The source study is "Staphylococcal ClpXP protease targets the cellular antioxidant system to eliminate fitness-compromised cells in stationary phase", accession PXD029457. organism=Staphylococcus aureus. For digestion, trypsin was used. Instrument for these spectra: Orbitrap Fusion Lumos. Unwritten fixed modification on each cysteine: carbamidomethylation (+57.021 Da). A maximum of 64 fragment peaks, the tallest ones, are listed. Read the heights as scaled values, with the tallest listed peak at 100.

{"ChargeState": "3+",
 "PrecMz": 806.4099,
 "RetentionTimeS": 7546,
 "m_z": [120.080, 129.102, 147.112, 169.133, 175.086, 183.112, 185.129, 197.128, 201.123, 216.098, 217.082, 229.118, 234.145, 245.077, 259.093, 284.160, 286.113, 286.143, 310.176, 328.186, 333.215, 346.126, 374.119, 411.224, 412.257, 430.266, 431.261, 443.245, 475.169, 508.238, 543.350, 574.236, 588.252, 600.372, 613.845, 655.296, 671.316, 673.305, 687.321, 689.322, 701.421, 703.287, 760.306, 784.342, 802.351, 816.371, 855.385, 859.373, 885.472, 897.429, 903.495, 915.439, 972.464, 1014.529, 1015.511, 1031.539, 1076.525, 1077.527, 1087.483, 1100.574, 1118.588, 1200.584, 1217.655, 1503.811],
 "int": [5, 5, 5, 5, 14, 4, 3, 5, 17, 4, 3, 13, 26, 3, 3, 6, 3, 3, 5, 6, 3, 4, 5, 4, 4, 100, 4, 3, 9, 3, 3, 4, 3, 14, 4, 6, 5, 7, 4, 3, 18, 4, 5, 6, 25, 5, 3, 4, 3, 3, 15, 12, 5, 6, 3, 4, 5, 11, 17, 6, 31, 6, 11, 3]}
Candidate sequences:
1) EVVTDEEIGDIVSQW(+15.99)TGIPVSK [90%]
Chemical formula: C106H169N25O39 | Intensity explained: 81% | Bonds covered: 18 of 21 | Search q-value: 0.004 | Protein match: Chaperone protein ClpB (clpB, Q99VB5) | Precursor neutral mass: 2416.208 Da | Stretches of unproven order: E1-V2, T4-E6
Peak annotations:
| m/z | ion |
|---|---|
| 129.102 | y1-H2O |
| 147.112 | y1 |
| 169.133 | int(PV-CO) |
| 197.128 | int(PV) |
| 201.123 | a2 |
| 216.098 | int(SQ) |
| 217.082 | int(TD) |
| 229.118 | b2 |
| 234.145 | y2 |
| 245.077 | int(DE) |
| 259.093 | int(EE) |
| 284.160 | int(PVS) |
| 286.143 | int(IGD) |
| 310.176 | b3-H2O |
| 328.186 | b3 |
| 333.215 | y3 |
| 346.126 | int(TDE) |
| 374.119 | int(DEE) |
| 411.224 | b4-H2O |
| 412.257 | y4-H2O |
| 430.266 | y4 |
| 443.245 | y8-H2O++ |
| 475.169 | int(TDEE) |
| 543.350 | y5 |
| 600.372 | y6 |
| 655.296 | b6-H2O |
| 673.305 | b6 |
| 701.421 | y7 |
| 784.342 | b7-H2O |
| 802.351 | b7 |
| 885.472 | y8-H2O |
| 897.429 | b8-H2O |
| 903.495 | y8 |
| 915.439 | b8 |
| 972.464 | b9 |
| 1014.529 | y9-NH3 |
| 1031.539 | y9 |
| 1087.483 | b10 |
| 1100.574 | y10-H2O |
| 1118.588 | y10 |
| 1200.584 | b11 |
| 1217.655 | y11 |